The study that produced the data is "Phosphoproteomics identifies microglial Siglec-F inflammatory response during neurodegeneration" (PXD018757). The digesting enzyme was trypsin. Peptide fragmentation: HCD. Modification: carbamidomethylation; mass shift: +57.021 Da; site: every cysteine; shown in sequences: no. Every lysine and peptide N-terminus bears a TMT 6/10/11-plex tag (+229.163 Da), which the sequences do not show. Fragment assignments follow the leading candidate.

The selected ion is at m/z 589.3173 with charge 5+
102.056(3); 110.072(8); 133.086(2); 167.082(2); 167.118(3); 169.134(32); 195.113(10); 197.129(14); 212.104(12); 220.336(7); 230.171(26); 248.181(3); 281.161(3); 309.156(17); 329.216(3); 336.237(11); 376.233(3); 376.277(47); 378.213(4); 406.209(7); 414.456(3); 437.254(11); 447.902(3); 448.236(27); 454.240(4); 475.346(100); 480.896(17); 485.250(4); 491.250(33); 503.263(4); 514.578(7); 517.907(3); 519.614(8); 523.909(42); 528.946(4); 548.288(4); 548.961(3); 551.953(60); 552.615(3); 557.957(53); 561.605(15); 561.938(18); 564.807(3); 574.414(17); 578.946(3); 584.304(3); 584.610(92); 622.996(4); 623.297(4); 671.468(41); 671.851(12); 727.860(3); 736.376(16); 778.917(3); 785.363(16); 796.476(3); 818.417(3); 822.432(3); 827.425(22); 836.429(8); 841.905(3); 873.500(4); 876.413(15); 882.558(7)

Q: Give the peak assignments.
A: {"376.277": "y1", "475.346": "y2", "574.414": "y3", "671.468": "y4", "336.237": "y4 2+", "882.558": "y6", "329.216": "b4 2+", "873.500": "b6", "437.254": "b6 2+", "480.896": "b10 3+", "785.363": "b11 2+", "523.909": "b11 3+", "841.905": "b12 2+", "561.605": "b12 3+", "671.851": "b10-H3PO4 2+", "736.376": "b11-H3PO4 2+", "836.429": "b13-H3PO4 2+", "876.413": "b13-H2O 2+", "167.118": "int. PP-CO", "169.134": "int. PV-CO", "195.113": "int. PP", "197.129": "int. PV", "212.104": "int. PN", "309.156": "int. PPN", "406.209": "int. PPPN", "503.263": "int. PPPPN", "102.056": "E immonium", "230.171": "whole tag", "561.938": "b12 3+ M+1"}

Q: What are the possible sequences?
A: TGIRTDS(ph)REDEISPPPPNPVVK, 99%